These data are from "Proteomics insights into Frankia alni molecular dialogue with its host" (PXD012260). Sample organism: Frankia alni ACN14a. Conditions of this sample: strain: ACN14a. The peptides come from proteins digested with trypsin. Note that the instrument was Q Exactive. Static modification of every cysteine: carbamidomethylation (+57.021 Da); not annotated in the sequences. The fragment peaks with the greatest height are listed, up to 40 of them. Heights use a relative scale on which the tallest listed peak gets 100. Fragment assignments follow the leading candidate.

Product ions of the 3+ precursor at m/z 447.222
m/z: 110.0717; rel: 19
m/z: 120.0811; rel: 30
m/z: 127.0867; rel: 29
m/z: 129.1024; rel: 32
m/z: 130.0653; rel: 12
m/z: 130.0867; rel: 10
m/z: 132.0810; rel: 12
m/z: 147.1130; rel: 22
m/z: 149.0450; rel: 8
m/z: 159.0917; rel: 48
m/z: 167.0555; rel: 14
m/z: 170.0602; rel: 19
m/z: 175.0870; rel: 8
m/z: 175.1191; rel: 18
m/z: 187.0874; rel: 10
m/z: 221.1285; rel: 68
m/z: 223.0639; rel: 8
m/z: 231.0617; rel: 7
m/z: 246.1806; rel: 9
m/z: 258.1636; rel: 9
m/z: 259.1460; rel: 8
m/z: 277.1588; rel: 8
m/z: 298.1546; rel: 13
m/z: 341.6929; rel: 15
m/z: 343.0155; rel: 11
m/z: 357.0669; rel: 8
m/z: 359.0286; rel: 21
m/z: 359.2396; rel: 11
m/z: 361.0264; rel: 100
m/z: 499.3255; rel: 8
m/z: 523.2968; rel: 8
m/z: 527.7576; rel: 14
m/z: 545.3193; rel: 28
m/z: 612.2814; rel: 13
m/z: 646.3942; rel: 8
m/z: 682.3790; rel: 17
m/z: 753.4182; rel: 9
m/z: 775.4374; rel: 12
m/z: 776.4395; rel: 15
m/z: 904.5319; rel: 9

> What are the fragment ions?
immonium W = 159.0917; y(4) = 545.3193; immonium H = 110.0717; y(1) = 175.1191; y(5) = 682.3790; y(5)++ = 341.6929; y(9)++ = 527.7576; y(10)-NH3++ = 612.2814; y(3) = 359.2396; a(2) = 258.1636; y(6) = 753.4182

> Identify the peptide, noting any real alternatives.
VWDDAAHWALR (98%)

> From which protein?
Acyl-CoA dehydrogenase (FRAAL4883, Q0RG65), residues 74 to 84.

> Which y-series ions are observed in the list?
y1, y3, y4, y5, y6 and y9.

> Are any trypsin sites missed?
None were missed.